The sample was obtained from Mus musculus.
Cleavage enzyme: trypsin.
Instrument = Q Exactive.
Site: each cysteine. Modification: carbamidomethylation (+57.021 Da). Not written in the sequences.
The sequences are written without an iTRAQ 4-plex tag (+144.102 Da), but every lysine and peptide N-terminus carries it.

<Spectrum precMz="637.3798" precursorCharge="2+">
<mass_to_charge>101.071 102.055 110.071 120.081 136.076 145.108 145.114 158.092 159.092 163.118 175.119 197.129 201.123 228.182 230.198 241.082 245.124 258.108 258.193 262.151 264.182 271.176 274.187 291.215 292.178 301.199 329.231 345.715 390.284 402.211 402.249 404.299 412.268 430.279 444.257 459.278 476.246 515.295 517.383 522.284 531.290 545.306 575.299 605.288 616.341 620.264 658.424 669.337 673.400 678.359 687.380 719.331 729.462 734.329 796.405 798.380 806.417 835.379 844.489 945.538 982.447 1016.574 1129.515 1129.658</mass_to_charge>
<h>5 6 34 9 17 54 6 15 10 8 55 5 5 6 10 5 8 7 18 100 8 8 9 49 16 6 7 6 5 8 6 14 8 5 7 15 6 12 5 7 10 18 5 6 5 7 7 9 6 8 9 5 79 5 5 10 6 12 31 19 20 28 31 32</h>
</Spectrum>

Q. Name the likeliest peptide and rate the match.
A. LATN[Deamidated]AAVTVLR
Confidence: 99%
Other candidates: -

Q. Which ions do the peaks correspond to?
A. 729.46: y7; 175.12: y1; 145.11: whole tag; 844.49: y8; 1016.57: y10; 945.54: y9; 258.19: b1; 545.31: b4; 158.09: y1-17; 230.20: a1; 687.38: b6; 271.18: y2-17; 412.27: b3-18; 658.42: y6; 329.23: b2; 258.11: N[Deamidated]AA internal; 616.34: b5; 430.28: b3

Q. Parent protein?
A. T-complex protein 1 subunit theta (Cct8, P42932), residues 510 to 520; it is shared, with other genes numbering 1.

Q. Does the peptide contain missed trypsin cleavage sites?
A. It has none.

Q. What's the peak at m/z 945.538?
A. The peak at m/z 945.538 is y9: the last 9 residues (TNAAVTVLR), charge 1+.

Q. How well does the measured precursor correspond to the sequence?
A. That is an error of -5.7 ppm, since the calculated m/z is 637.3834.